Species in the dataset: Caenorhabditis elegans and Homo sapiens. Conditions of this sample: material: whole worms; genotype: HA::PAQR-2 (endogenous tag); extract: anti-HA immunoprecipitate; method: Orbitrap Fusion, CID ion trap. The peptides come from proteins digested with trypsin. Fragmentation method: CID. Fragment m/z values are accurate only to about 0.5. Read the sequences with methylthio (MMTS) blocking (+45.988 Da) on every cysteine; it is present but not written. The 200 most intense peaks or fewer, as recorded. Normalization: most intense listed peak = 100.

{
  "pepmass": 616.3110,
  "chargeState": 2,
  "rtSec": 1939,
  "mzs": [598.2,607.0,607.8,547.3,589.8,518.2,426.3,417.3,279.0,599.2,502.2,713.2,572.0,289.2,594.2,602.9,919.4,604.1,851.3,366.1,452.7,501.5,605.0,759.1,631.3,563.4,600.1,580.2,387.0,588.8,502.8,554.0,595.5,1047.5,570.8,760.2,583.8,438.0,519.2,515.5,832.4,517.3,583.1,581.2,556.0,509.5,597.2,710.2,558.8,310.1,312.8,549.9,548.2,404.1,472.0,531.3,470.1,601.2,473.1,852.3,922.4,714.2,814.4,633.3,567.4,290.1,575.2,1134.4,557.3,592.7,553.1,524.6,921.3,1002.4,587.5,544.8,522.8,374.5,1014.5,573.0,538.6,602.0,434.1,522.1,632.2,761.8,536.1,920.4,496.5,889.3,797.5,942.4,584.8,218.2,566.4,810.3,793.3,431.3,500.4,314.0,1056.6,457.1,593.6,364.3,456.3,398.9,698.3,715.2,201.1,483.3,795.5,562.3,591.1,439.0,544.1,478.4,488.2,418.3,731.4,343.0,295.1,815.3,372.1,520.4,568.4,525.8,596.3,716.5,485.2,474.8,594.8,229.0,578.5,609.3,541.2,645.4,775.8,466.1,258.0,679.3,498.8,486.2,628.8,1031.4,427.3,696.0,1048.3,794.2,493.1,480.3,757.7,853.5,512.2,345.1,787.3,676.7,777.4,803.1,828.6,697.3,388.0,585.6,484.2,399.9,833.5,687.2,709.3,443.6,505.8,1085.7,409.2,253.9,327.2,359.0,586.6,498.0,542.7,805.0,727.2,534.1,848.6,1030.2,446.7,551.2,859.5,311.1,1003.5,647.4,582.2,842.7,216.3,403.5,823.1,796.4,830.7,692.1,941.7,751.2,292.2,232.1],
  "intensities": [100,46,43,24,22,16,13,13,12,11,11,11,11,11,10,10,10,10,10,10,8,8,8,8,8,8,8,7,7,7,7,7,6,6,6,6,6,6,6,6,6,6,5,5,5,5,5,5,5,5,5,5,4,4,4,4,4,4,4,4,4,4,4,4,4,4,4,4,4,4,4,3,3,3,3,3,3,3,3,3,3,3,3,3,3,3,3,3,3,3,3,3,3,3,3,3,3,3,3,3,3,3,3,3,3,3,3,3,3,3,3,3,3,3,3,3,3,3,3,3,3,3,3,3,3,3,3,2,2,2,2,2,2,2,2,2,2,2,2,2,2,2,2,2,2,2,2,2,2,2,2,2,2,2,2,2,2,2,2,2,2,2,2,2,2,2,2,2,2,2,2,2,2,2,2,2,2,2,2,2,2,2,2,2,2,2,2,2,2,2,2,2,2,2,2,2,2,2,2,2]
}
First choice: RWEELNDAAK (prob. 0.85)
Modified residues: none | Chemical formula: C53H82N16O18 | Monoisotopic mass: 1230.5993 Da | Precursor error: +6.6 ppm | Explained intensity: 10% | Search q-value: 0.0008 | Source protein: DUF3362 domain-containing protein (CELE_Y57G11C.51, Q564Q2) | Location: 77-86 | Organism: Caenorhabditis elegans | Order not fixed by the main ion series: R1-E4, A9-K10
Peak annotations: 289.2 y_3, 404.1 y_4, 518.2 y_5, 519.2 y_5 13C, 607.0 precursor-H2O++, 631.3 y_6, 632.2 y_6 13C, 1014.5 b_8